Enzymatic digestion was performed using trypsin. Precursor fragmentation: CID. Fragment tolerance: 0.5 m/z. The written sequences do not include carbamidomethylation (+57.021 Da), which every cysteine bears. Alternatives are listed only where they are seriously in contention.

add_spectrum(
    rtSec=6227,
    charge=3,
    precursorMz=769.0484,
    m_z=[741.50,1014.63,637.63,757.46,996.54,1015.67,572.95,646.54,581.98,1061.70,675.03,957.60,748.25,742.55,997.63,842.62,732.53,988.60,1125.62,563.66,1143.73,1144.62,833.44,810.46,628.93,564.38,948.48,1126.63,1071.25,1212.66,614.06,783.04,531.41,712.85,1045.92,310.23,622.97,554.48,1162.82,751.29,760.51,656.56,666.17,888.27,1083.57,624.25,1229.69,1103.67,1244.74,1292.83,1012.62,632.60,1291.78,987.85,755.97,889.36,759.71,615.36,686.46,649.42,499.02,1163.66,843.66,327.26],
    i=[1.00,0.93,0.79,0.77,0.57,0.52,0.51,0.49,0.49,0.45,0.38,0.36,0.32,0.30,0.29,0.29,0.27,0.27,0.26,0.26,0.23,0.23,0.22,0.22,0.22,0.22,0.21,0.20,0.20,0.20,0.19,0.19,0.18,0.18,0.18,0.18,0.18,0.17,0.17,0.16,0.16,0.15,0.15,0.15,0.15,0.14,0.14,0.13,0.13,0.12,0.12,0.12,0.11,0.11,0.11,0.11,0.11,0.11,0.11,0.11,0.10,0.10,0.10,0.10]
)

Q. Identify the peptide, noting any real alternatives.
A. NTENRAFDLTEGDTPIAEALK [firm]

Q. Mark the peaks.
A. 531.41 [y5+], 741.50 [y7+ +PI], 842.62 [y8+ +T], 957.60 [y9+ +D], 1014.63 [y10+ +G], 1143.73 [y11+ +E], 1244.74 [y12+ +T], 622.97 [y12++], 810.46 [y15++ +FDL], 1045.92 [y19++], 615.36 [b5+], 686.46 [b6+ +A], 833.44 [b7+ +F], 948.48 [b8+ +D], 1061.70 [b9+ +L], 581.98 [b10++ +T], 1291.78 [b11+ +E], 646.54 [b11++], 675.03 [b12++ +G], 732.53 [b13++ +D], 783.04 [b14++ +T], 888.27 [b16++ +PI], 499.02 [y10-H2O++], 1125.62 [y11-H2O+], 614.06 [y12-H2O++], 327.26 [b3-H2O+], 1071.25 [b20-H2O++], 742.55 [y7+ M+1], 843.66 [y8+ M+1], 1015.67 [y10+ M+1], 1126.63 [y11-H2O+ M+1]